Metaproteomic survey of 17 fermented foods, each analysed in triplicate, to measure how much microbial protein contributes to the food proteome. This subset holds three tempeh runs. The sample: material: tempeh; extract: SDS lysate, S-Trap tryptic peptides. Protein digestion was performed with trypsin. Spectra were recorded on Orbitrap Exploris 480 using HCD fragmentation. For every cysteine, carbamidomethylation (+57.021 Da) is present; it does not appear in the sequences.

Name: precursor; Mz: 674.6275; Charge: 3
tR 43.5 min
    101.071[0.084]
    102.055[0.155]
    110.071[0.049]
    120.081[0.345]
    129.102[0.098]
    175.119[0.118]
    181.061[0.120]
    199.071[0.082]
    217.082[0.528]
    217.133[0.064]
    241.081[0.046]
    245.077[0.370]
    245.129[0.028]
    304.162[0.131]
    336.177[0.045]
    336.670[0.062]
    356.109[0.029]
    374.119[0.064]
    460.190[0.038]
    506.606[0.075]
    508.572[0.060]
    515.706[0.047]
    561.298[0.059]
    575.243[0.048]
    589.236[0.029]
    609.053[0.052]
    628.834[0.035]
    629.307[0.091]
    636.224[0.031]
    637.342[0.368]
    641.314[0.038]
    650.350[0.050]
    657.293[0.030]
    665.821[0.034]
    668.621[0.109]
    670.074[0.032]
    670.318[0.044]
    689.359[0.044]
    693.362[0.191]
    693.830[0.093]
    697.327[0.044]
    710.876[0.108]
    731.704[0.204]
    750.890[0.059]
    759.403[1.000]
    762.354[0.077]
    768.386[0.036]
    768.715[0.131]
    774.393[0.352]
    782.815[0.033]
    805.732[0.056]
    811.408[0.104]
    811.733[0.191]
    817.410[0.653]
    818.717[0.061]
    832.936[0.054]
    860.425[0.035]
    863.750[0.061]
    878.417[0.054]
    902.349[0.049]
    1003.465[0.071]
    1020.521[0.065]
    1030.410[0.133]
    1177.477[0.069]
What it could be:
1. (pyro)-QEEEHEQREEQEWPR - probable, 90%
Modifications: cyclisation to pyroglutamate on the N-terminus | Monoisotopic mass: 2020.8511 Da | Mass error: +4.7 ppm | Matched intensity: 11% | Neutral mass: 2020.861 Da | Order not fixed by the main ion series: Q1-E2, Q7-E12, W13-P14
Labelled peaks:
m/z 175.119: y1
m/z 629.307: y9(2+)
m/z 693.830: y10(2+)
m/z 762.354: y11(2+)
m/z 241.081: b2
m/z 636.224: b5
m/z 782.815: b12(2+)
m/z 668.621: p-H2O(3+)
m/z 101.071: imm. Q
m/z 102.055: imm. E
m/z 110.071: imm. H